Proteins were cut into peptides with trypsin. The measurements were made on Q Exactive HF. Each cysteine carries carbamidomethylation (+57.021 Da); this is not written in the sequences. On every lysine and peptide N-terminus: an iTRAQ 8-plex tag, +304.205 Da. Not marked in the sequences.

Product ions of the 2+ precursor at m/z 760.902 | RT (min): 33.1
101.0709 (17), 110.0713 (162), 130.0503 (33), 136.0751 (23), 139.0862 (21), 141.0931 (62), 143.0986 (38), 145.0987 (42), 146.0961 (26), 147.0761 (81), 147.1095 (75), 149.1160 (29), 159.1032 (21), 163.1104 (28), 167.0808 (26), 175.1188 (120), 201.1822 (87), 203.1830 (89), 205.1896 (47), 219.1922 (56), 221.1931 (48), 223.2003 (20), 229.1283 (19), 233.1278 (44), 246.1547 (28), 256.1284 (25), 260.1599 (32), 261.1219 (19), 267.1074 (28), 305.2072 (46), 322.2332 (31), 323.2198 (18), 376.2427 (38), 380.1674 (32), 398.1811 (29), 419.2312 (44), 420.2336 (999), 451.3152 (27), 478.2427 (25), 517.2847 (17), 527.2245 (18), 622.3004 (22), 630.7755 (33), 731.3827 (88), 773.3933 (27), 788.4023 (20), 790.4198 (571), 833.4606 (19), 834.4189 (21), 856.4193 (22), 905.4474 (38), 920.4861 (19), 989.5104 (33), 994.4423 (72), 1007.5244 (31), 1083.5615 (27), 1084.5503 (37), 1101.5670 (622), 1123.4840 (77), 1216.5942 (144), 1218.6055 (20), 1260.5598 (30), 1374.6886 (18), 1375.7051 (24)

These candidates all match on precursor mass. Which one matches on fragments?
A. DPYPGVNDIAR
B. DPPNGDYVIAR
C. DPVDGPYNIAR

Best fit: C
b and y ions matched in the spectrum: 6 for A, 5 for B and 9 for C.

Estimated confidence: 0.98
Interpreted peaks: 136.08: Imm-Y, 175.12: y1, 229.13: y2-NH3, 233.13: internal PY-CO, 246.15: y2, 261.12: internal PY, 420.23: b1, 517.28: b2, 731.38: b4, 773.39: y7-NH3, 788.40: b5, 790.42: y7, 905.45: y8, 1083.56: y10-H2O, 1084.55: y10-NH3, 1101.57: y10